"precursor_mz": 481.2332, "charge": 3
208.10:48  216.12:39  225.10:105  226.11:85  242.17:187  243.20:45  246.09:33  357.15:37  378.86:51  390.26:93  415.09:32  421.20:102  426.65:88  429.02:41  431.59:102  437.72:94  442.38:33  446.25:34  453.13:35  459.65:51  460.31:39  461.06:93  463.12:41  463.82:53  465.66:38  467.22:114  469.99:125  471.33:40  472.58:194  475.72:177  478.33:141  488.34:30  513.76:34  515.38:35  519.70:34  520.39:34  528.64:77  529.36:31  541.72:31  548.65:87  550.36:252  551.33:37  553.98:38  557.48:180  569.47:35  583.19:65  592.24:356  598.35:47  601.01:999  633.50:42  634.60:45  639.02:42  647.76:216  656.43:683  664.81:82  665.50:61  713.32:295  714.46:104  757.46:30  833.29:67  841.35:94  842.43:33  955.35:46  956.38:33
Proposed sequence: LQSGTNKYC[Carbamidomethyl]SQR
Conf.: firm
PTMs: carbamidomethylation on C9
Intensity explained: 47%
Backbone bonds with an ion: 8 of 11
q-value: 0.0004
Source protein: Protein unc-87 (unc-87, P37806)
Taxon: Caenorhabditis elegans
Order taken from the database: G4-T5, S10-R12
Matched peaks: 601.01 (y10 2+), 592.24 (y10-NH3 2+ or y10-H2O 2+), 713.32 (y5), 550.36 (y4), 242.17 (b2), 557.48 (y9 2+), 478.33 (y7 2+), 225.10 (b2-NH3), 714.46 (y5 isotope), 421.20 (y6 2+), 437.72 (b8-H2O 2+ or y11-H2O 3+), 841.35 (y6), 390.26 (y3), 664.81 (y11 2+), 551.33 (y4 isotope), 842.43 (y6 isotope)

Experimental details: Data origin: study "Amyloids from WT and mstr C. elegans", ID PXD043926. Species sampled: Caenorhabditis elegans. Sample details: strain: N2; genotype: wild type; material: whole worms; time: young adult; extract: amyloid enrichment (water-recovered, NaCl-precipitated insoluble fraction). The sample was digested using trypsin. Recorded with HCD fragmentation (instrument: Orbitrap Fusion Lumos). The fragment scans are low resolution (about ±0.5 m/z).